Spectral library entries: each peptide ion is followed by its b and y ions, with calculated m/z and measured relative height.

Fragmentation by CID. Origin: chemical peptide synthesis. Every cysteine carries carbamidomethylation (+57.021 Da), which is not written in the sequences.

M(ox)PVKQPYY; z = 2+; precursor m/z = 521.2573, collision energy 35
430.720: 100 = b7++;
442.197: 79 = y3;
399.213: 66 = y6++;
797.419: 48 = y6;
698.351: 41 = y5;
447.740: 34 = y7++;
860.433: 31 = b7;
182.081: 24 = y1;
344.164: 24 = b3;
600.317: 24 = b5;
245.095: 17 = b2;
345.145: 17 = y2;
349.679: 14 = y5++;
472.259: 14 = b4;
894.472: 14 = y7;
570.256: 7 = y4;
697.370: 7 = b6

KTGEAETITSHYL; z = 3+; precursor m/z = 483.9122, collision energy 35
620.304: 100 = y5;
416.214: 47 = b4;
659.817: 40 = b12++;
466.240: 30 = b9++;
519.256: 28 = y4;
310.656: 20 = y5++;
717.341: 17 = b7;
367.198: 15 = y6++;
417.721: 15 = y7++;
578.286: 12 = b11++;
616.294: 11 = b6;
359.174: 9 = b7++;
661.317: 9 = y12++;
733.388: 6 = y6;
830.425: 6 = b8;
295.165: 5 = y2;
432.224: 5 = y3;
509.756: 4 = b10++;
230.150: 2 = b2;
308.650: 2 = b6++;
834.436: 2 = y7

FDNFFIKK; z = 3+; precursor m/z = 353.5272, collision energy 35
456.253: 100 = y7++;
398.739: 60 = y6++;
456.734: 50 = b7++;
388.292: 12 = y3;
263.103: 11 = b2;
341.718: 9 = y5++;
275.208: 7 = y2;
524.214: 7 = b4;
535.360: 7 = y4;
147.113: 4 = y1;
377.146: 4 = b3;
268.184: 3 = y4++;
194.650: 2 = y3++;
671.282: 2 = b5;
682.429: 2 = y5

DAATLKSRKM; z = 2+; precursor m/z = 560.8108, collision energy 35
486.285: 100 = b9++;
503.297: 76 = y9++;
521.286: 37 = y4;
649.381: 36 = y5;
467.779: 31 = y8++;
762.465: 25 = y6;
432.260: 24 = y7++;
863.513: 10 = y7;
359.156: 9 = b4;
843.468: 7 = b8;
187.071: 6 = b2;
258.108: 5 = b3;
300.671: 5 = b6++;
434.254: 5 = y3;
472.240: 5 = b5;
422.238: 4 = b8++;
278.153: 3 = y2;
381.736: 3 = y6++;
687.367: 3 = b7;
934.550: 3 = y8;
325.194: 2 = y5++;
600.335: 1 = b6